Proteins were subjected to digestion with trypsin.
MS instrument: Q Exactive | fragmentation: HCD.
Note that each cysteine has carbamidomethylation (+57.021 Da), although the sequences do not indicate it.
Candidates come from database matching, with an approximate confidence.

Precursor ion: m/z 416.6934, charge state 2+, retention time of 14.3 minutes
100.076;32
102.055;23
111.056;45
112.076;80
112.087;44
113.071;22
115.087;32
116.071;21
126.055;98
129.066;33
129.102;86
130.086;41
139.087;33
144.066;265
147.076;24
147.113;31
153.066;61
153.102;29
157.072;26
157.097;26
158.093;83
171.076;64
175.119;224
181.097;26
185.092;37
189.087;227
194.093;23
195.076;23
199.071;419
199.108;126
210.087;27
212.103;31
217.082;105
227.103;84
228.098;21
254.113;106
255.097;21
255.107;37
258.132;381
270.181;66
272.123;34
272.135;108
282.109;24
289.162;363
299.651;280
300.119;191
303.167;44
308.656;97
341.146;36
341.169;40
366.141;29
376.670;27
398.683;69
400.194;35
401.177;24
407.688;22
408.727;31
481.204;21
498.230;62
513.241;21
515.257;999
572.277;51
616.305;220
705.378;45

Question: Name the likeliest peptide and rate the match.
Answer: {"DTTPENR": 0.90}

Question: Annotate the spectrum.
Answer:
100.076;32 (none)
102.055;23 (imm(E))
111.056;45 (none)
112.076;80 (none)
112.087;44 (imm(R-17))
113.071;22 (none)
115.087;32 (none)
116.071;21 (none)
126.055;98 (none)
129.066;33 (none)
129.102;86 (none)
130.086;41 (none)
139.087;33 (none)
144.066;265 (none)
147.076;24 (none)
147.113;31 (none)
153.066;61 (none)
153.102;29 (none)
157.072;26 (none)
157.097;26 (none)
158.093;83 (y1-17)
171.076;64 (none)
175.119;224 (y1)
181.097;26 (int. TP-18)
185.092;37 (none)
189.087;227 (a2)
194.093;23 (none)
195.076;23 (none)
199.071;419 (b2-18)
199.108;126 (int. TP)
210.087;27 (none)
212.103;31 (none)
217.082;105 (b2)
227.103;84 (int. PE)
228.098;21 (none)
254.113;106 (none)
255.097;21 (none)
255.107;37 (none)
258.132;381 (y4^2)
270.181;66 (none)
272.123;34 (none)
272.135;108 (y2-17)
282.109;24 (none)
289.162;363 (y2)
299.651;280 (y5-18^2)
300.119;191 (b3-18)
303.167;44 (none)
308.656;97 (y5^2)
341.146;36 (int. PEN)
341.169;40 (none)
366.141;29 (none)
376.670;27 (none)
398.683;69 (none)
400.194;35 (y3-18)
401.177;24 (y3-17)
407.688;22 (p-18^2)
408.727;31 (none)
481.204;21 (none)
498.230;62 (y4-17)
513.241;21 (none)
515.257;999 (y4)
572.277;51 (none)
616.305;220 (y5)
705.378;45 (none)

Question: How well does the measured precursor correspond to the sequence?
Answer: The calculated m/z is 416.6934, so the error is 0.0 ppm.

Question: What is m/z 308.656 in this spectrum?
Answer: m/z 308.656 is due to y5^2, that is, the last 5 residues (TPENR), charge 2+.

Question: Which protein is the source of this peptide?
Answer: Uncharacterized protein (Bm12386, A0A4E9F1V6), residues 987 to 993 (not unique: other genes encoding it, 2).

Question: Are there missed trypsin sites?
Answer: Zero.